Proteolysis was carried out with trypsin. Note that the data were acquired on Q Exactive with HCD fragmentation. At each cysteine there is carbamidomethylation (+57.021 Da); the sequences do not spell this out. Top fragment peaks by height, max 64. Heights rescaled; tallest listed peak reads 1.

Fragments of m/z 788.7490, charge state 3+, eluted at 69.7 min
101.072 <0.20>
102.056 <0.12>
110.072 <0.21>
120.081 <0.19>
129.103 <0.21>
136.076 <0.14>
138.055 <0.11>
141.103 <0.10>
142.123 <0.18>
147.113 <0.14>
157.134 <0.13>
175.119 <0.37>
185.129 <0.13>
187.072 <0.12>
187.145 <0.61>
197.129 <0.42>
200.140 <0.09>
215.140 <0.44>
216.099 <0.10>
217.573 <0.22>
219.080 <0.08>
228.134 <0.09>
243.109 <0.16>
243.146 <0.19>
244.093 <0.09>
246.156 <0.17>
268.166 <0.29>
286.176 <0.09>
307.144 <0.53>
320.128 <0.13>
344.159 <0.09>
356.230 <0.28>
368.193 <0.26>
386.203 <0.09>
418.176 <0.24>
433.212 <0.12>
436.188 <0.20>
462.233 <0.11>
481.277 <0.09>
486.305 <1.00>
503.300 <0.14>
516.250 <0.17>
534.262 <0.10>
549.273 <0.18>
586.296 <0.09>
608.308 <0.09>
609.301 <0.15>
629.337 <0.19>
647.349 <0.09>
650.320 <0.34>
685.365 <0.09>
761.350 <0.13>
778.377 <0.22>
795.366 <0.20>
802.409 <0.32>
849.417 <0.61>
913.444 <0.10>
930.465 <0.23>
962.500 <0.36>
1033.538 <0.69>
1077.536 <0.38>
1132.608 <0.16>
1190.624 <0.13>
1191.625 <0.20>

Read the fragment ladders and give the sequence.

Converting the precursor at m/z 788.7490 (3+) to neutral mass gives 2363.225 Da.

y ladder, starting at 19.018 for water plus a proton, read from the C-terminus:
y1 147.113: +128.095 = K
y2 307.144: +160.031 = C(+57.02)
y3 436.188: +129.044 = E
y4 549.273: +113.085 = L/I
y5 650.320: +101.047 = T
y6 778.377: +128.057 = Q
y7 849.417: +71.040 = A
y8 962.500: +113.083 = L/I
y9 1033.538: +71.038 = A
y10 1132.608: +99.070 = V
Step from the last y ion to MH+: 1231.62 = residues left unassigned

b-ion series, N-terminus onward, starting at 1.007 (a proton):
b2 215.140: +214.133 = a gap that fits L/I + T (order open)
b3 286.176: +71.036 = A
b4 433.212: +147.036 = M(+15.99)
b5 534.262: +101.050 = T
b6 647.349: +113.087 = L/I

From b 647.349, y 1132.608 and the neutral mass: 585.28 = residues left unassigned

So far the sequence reads <gap 214.133>AM(+15.99)TL<gap 585.28>VALAQTLECK, with masses in place of the unread parts. L is written for L/I.

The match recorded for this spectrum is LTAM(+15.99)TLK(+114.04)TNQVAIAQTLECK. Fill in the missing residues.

Gap 214.133 -> LT (214.132)
Gap 585.28 -> K(+114.04)TNQ (585.287)
Its calculated mass is 2363.219 Da, and the precursor gives 2363.225.

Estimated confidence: 99%
Ions assigned: 147.113 -> y1, 307.144 -> y2, 436.188 -> y3, 549.273 -> y4, 650.320 -> y5, 778.377 -> y6, 849.417 -> y7, 962.500 -> y8, 1033.538 -> y9, 1132.608 -> y10, 215.140 -> b2, 286.176 -> b3, 433.212 -> b4, 534.262 -> b5, 647.349 -> b6, 129.103 -> y1-H2O, 418.176 -> y3-H2O, 761.350 -> y6-NH3, 197.129 -> b2-H2O, 268.166 -> b3-H2O, 516.250 -> b5-H2O, 629.337 -> b6-H2O, 608.308 -> b10-NH3²⁺, 187.145 -> a2, 157.134 -> internal-AI-CO, 185.129 -> internal-AI, 200.140 -> internal-QV-CO, 216.099 -> internal-TN, 219.080 -> internal-AM(+15.99), 228.134 -> internal-QV, 243.109 -> internal-NQ, 320.128 -> internal-TAM(+15.99), 344.159 -> internal-TNQ, 356.230 -> internal-LK(+114.04), 586.296 -> internal-K(+114.04)TNQ, 101.072 -> imm. Q, 102.056 -> imm. E